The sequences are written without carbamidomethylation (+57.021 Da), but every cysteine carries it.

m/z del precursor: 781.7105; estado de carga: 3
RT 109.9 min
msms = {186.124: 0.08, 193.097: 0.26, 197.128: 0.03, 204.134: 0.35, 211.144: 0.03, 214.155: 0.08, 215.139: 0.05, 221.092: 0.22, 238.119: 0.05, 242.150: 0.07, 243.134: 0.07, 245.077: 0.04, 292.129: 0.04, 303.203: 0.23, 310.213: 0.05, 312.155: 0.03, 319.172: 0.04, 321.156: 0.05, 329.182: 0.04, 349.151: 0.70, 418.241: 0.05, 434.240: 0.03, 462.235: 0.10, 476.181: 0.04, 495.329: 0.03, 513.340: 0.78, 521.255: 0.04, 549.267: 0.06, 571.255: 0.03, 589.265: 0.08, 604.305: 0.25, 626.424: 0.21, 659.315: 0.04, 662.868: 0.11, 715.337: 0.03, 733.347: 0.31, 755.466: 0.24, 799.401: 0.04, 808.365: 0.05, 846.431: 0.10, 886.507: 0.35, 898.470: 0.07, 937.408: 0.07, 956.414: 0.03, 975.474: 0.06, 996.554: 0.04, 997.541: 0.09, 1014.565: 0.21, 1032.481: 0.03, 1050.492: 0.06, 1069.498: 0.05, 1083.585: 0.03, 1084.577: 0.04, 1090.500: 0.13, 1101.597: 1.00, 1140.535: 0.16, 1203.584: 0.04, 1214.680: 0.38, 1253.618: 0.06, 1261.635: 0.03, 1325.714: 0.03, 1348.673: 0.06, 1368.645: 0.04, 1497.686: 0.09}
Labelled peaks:
- y3+ +SGR, 319.172
- y4+ +V, 418.241
- y6+ +GE, 604.305
- y7+ +E, 733.347
- y8+ +I, 846.431
- y9+ +E, 975.474
- y10+ +D, 1090.500
- y11+ +I, 1203.584
- b2+ +IE, 243.134
- b8+, 956.414
- b9+ +L, 1069.498
- b10+ +A, 1140.535
- b11+ +I, 1253.618
- b12+ +D, 1368.645
- b13+ +E, 1497.686
- y7-H2O+, 715.337
- a2+, 215.139
Peptide call: IEESLSHCLAIDEIEGEVSGR
ID confidence: 0.99
Elemental formula: C97H159N27O38S | Monoisotopic mass: 2342.1060 Da | Bond coverage: 11 of 20 | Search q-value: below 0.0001 | Stretches of unproven order: I1-E2, E3-C8, G16-E17, S19-R21
Apparently also in the isolation window: GYQISQMELPIVGK, 2+, precursor 781.92. Ions: y2+ 204.134, b2+ 221.092, y3+ 303.203, b3+ 349.151, b4+ 462.235, y5+ 513.340, b5+ 549.267, y6+ 626.424, y7+ 755.466, b7+ 808.365, y8+ 886.507, b8+ 937.408, y9+ 1014.565, b9+ 1050.492, y10+ 1101.597, y11+ 1214.680

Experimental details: Sample details: organism: Homo sapiens; method: Orbitrap Fusion Lumos, trypsin digest, EThcD. The proteins underwent trypsin digestion. The peptide ions were fragmented by HCD.